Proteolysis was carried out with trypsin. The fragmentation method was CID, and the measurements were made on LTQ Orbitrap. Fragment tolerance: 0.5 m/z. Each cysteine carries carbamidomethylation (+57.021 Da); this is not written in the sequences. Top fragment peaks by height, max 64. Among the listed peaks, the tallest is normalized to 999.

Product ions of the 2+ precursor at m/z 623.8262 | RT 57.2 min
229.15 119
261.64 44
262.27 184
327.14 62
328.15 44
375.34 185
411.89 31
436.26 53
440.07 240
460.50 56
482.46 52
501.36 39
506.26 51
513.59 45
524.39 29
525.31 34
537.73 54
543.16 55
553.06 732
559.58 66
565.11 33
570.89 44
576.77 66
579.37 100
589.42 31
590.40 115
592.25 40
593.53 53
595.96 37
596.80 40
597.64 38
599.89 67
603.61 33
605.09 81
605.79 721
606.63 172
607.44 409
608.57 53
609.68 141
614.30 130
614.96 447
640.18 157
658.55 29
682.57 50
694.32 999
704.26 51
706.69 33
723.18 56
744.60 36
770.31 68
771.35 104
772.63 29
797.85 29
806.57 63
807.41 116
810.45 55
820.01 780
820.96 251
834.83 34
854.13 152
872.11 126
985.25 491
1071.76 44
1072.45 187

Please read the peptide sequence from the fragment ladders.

Precursor (2+) at m/z 623.8262: neutral mass 1245.638 Da.

y ions in order from the C-terminus, measured from water plus a proton (19.018):
y2 262.27: +243.25 = a gap consistent with D + K/Q, or E + N, or G + W, or R + S
y3 375.34: +113.07 = L/I
y4 506.26: +130.92 = M
y5 607.44: +101.18 = T
y6 694.32: +86.88 = S
y7 807.41: +113.09 = L/I
MH+ minus the last y ion: 439.24 = an open gap

Series: b; read from: N-terminus; start: a proton (1.007):
b(n) 327.14: +326.13 = maybe Y + Y
b(n) 440.07: +112.93 = L/I
b(n) 553.06: +112.99 = L/I
b(n) 640.18: +87.12 = S
b(n) 872.11: +231.93 = a gap consistent with M + T
b(n) 985.25: +113.14 = L/I
b(n) 1072.45: +87.20 = S
Whole peptide (MH+, less water) minus the last b ion: 156.18 = R

These singly charged ions give only part of the sequence: (326.13 Da)LLSTMLSR. Leu and Ile weigh the same, so both are written L.

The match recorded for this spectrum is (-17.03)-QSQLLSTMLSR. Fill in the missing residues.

(-17.03)-QSQ weighs 326.123, for the gap of 326.13.
Peptide mass: 1245.639 Da (calculated).

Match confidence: very high
Peaks accounted for: 262.27 [y2] | 375.34 [y3] | 506.26 [y4] | 607.44 [y5] | 694.32 [y6] | 807.41 [y7] | 327.14 [b3] | 440.07 [b4] | 553.06 [b5] | 640.18 [b6] | 872.11 [b8] | 985.25 [b9] | 1072.45 [b10] | 723.18 [b7-H2O] | 614.96 [precursor-H2O++] | 608.57 [y5 isotope]